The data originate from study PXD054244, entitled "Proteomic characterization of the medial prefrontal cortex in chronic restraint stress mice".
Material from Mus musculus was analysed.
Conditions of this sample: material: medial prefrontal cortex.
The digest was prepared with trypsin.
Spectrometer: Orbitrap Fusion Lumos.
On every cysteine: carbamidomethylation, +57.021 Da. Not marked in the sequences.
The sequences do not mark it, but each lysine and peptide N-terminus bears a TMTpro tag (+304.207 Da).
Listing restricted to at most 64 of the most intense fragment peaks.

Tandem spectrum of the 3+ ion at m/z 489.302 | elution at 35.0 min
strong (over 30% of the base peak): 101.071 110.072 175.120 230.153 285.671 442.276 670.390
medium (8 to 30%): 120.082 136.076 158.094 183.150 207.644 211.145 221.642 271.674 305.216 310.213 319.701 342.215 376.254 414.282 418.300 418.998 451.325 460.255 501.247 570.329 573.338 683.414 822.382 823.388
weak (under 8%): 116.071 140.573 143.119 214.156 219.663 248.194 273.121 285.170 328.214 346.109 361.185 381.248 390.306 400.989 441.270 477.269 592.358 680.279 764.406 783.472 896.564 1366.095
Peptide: HQLLPLVADR
Estimated confidence: 0.99
Monoisotopic mass: 1464.8737 Da | Source protein: E3 ubiquitin-protein ligase MIB2 (Mib2, Q8R516) | Organism: Mus musculus | Neutral mass: 1464.884 Da | Order taken from the database: A8-D9
Peak labels: imm(Q) = 101.071 | imm(H) = 110.072 | y1-NH3 = 158.094 | y1 = 175.120 | int. LP-CO = 183.150 | int. LP = 211.145 | b1++ = 221.642 | y2-NH3 = 273.121 | b2++ = 285.671 | cleaved tag = 305.216 | int. PLV = 310.213 | b3++ = 342.215 | y3 = 361.185 | int. PLVA = 381.248 | a1 = 414.282 | b1 = 442.276 | y4 = 460.255 | b2 = 570.329 | y5 = 573.338 | y6 = 670.390 | b3 = 683.414 | y7 = 783.472 | y8 = 896.564